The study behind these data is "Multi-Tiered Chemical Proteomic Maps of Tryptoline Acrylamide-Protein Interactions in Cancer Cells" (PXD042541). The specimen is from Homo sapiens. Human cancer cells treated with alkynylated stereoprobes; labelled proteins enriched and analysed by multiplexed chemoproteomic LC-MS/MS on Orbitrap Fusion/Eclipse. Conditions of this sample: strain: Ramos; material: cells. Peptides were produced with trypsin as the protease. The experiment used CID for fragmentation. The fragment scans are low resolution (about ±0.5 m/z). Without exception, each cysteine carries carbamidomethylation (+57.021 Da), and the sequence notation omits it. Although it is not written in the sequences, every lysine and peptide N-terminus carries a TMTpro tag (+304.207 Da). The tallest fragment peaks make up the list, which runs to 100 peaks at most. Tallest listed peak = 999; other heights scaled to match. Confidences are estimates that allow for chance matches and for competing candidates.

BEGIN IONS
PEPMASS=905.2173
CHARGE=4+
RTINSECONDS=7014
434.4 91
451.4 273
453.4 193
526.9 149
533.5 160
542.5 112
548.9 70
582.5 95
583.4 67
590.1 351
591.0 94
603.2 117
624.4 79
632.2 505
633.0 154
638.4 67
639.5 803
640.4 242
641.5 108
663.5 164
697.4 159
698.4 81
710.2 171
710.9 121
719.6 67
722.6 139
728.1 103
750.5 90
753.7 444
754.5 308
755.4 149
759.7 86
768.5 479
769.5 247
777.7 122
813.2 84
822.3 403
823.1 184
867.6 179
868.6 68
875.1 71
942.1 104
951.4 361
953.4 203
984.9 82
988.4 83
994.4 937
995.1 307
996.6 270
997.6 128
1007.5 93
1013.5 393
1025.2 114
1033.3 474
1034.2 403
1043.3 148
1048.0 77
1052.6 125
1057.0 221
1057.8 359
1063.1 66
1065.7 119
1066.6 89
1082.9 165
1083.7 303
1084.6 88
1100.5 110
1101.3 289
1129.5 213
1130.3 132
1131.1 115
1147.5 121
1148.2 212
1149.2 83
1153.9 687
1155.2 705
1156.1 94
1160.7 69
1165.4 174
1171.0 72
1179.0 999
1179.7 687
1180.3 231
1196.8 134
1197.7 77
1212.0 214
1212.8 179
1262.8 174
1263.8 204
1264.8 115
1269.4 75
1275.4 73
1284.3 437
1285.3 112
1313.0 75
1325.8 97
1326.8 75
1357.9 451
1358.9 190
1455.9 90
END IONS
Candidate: TYQGLESLEEVCVYHSGVPIFHEGMK (99%)
Mods: only the fixed ones
Share of listed intensity explained: 39%
Cleavages seen: 18 of 25
Organism: Homo sapiens
Neutral mass: 3616.840 Da
Order taken from the database: T1-Q3, G4-L5, C12-Y14, G17-V18, P19-I20
Labelled peaks: 1179.0 b18^2+, 639.5 y3, 1179.7 b8-NH3, 768.5 y4, 1033.3 y15^2+, 753.7 y11^2+, 822.3 y12^2+, 1083.7 b7, 451.4 y1, 996.6 b6, 769.5 y4 13C, 640.4 y3 13C, 1212.0 y18^2+, 453.4 y5^2+, 867.6 b5, 1262.8 y8, 1082.9 y16^2+, 697.4 b3, 526.9 y6^2+, 1196.8 b8, 997.6 b6 13C, 1052.6 y6, 1100.5 b16^2+, 1325.8 b9, 582.5 y2, 434.4 y1-NH3 or b5^2+, 750.5 y4-H2O, 1084.6 b7 13C, 698.4 b3 13C, 1197.7 b8 13C, 1048.0 b15-H2O^2+, 1326.8 b9 13C, 875.1 y20^3+, 868.6 b5 13C